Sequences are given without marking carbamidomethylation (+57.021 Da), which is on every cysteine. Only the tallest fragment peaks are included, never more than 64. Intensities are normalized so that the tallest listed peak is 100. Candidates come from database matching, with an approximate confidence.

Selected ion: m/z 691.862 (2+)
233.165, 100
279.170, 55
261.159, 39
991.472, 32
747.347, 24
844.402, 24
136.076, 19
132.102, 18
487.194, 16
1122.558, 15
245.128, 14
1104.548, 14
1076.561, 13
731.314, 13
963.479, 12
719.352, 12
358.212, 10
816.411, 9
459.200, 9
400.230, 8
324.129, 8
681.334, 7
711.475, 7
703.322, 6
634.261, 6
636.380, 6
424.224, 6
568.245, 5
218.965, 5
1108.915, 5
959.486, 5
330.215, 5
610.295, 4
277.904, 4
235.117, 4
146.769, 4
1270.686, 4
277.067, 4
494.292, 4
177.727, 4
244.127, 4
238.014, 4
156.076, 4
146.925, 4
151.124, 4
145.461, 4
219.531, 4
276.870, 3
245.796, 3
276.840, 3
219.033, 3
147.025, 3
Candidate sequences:
  LFYADHPFIFL [99%]
Formula: C72H95N13O15; Calculated monoisotopic mass: 1381.7071 Da; Bonds covered: 8 of 10; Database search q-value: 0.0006; Source protein: Serpin H1 (Serpinh1, P19324); Protein positions: 380-390; Organism: Mus musculus; Termini: one end was not made by the enzyme; Order taken from the database: L1-F2, A4-D5
Ion assignments: 132.102 (y1) | 136.076 (imm. Y) | 233.165 (a2) | 235.117 (internal HP) | 245.128 (internal PF) | 261.159 (b2) | 279.170 (y2) | 324.129 (internal ADH) | 358.212 (internal PFI) | 424.224 (b3) | 487.194 (internal YADH) | 610.295 (b5) | 636.380 (y5) | 719.352 (a6) | 747.347 (b6) | 844.402 (b7) | 959.486 (y8) | 991.472 (b8) | 1076.561 (a9) | 1104.548 (b9) | 1122.558 (y9)

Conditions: The sample derives from Mus musculus. Peptides were generated by digestion with trypsin. Fragmentation by HCD; spectra measured on Q Exactive.